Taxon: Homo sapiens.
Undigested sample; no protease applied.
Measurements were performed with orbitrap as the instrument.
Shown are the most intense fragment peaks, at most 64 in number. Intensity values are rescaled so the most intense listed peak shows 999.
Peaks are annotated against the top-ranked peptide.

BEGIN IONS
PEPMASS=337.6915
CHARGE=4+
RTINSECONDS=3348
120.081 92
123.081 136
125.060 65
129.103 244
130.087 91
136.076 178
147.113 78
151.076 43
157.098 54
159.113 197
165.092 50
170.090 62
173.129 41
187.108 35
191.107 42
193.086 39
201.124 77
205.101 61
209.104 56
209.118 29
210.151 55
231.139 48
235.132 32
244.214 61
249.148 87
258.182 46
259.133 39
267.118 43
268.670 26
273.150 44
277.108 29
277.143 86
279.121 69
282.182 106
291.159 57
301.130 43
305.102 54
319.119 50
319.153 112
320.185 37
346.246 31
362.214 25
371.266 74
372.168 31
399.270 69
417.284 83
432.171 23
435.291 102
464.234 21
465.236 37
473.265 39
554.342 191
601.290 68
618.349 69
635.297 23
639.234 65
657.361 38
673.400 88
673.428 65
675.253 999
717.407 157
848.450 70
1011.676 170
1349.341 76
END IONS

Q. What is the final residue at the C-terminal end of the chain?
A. K (lysine).

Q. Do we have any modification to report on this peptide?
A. No.

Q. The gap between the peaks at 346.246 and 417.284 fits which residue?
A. Gap: 71.038 | Match: alanine (A) | Residue mass: 71.037

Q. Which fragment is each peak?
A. 147.113 [y1 +K], 346.246 [y3 +KA], 417.284 [y4 +A], 554.342 [y5 +H], 717.407 [y6 +Y], 848.450 [y7 +M], 201.124 [b2 +LS], 129.103 [y1-18], 130.087 [y1-17], 399.270 [y4-18], 282.182 [b3-18], 173.129 [a2], 372.168 [int(YHA)], 432.171 [int(MYH)], 136.076 [Y immonium]

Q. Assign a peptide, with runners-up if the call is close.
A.
1. LSVVTMYHAKAK: 99%

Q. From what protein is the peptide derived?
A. Complement C3 (C3, P01024), residues 1342 to 1353.

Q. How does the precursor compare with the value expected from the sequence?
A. The error is -0.8 ppm relative to the theoretical m/z of 337.6918.

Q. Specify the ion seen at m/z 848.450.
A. The identity of the m/z 848.450 peak is y7: the last 7 residues (MYHAKAK), charge 1+.